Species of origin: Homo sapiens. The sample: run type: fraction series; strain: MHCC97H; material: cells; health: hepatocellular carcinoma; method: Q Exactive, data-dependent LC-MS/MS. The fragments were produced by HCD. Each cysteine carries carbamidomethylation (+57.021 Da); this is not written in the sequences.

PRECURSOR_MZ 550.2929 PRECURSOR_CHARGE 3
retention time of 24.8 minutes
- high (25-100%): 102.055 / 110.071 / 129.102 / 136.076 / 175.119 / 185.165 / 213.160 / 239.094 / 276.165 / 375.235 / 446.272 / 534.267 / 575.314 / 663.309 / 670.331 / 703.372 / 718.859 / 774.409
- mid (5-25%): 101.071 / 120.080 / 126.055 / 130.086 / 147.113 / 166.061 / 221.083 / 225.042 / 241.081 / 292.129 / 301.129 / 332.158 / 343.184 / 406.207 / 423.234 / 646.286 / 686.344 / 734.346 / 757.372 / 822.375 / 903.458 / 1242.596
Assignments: 175.119 y(1) +R; 276.165 y(2) +T; 375.235 y(3) +V; 446.272 y(4) +A; 575.314 y(5) +E; 703.372 y(6) +Q; 774.409 y(7) +A; 903.458 y(8) +E; 1242.596 y(11) +PNQ; 670.331 y(12)²⁺ +P; 718.859 y(13)²⁺ +P; 213.160 b(2) +LV; 686.344 y(6)-NH3; 343.184 y(6)-H2O²⁺; 185.165 a(2); 406.207 internal PPPN; 534.267 internal PPPNQ; 663.309 internal PPPNQE; 101.071 Q immonium; 102.055 E immonium
Likeliest peptide: LVPPPNQEAQEAVTR
Est. probability: 0.99
Mods: none
Molecular formula: C71H117N21O24
Monoisotopic mass: 1647.8580 Da
Explained intensity: 62%
Cleavages seen: 11 of 14
Order taken from the database: L1-V2, P5-Q7